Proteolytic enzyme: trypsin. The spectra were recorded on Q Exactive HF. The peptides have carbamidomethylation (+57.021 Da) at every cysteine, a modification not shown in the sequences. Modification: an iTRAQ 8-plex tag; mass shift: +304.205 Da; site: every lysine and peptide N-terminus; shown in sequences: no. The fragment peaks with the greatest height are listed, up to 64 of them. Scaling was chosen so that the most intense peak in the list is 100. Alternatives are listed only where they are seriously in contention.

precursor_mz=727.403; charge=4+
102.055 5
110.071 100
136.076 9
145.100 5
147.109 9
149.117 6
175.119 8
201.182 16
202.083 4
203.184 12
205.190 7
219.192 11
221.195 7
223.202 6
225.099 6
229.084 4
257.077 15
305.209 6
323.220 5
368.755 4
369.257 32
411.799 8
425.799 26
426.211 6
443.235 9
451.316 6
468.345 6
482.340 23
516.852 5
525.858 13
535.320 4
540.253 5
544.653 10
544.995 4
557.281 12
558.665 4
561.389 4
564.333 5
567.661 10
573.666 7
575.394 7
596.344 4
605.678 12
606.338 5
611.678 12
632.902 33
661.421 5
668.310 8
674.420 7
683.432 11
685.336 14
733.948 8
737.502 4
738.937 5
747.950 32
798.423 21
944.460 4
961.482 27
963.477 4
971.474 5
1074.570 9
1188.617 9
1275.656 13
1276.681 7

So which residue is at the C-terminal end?
It is arginine (R).

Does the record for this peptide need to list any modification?
Negative.

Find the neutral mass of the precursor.
The value is 2905.583 Da, the product of (m/z − 1.00728) and 4.

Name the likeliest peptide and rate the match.
KLISVDTEHSNIYLQNGPNR - almost certain

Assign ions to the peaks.
y1: 175.119
y4: 443.235
y5: 557.281
y6: 685.336
y7: 798.423
y8: 961.482
y9: 1074.570
y10: 1188.617
y11: 1275.656
b1: 737.502
b1(2+): 369.257
b2(2+): 425.799
b3(2+): 482.340
b4(2+): 525.858
b5(2+): 575.394
b6(2+): 632.902
b7(2+): 683.432
b8(2+): 747.950
b9(3+): 544.653
b10(3+): 573.666
b11(3+): 611.678
y4-NH3: 426.211
y5-NH3: 540.253
y6-NH3: 668.310
y8-NH3: 944.460
y17-H2O(2+): 963.477
b4-H2O(2+): 516.852
b7-H2O(2+): 674.420
b8-H2O(2+): 738.937
int SN: 202.083
int HS: 225.099
immonium E: 102.055
immonium H: 110.071
immonium Y: 136.076
tag ion: 305.209

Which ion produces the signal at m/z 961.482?
That peak, m/z 961.482, is y8: the last 8 residues (YLQNGPNR), charge 1+.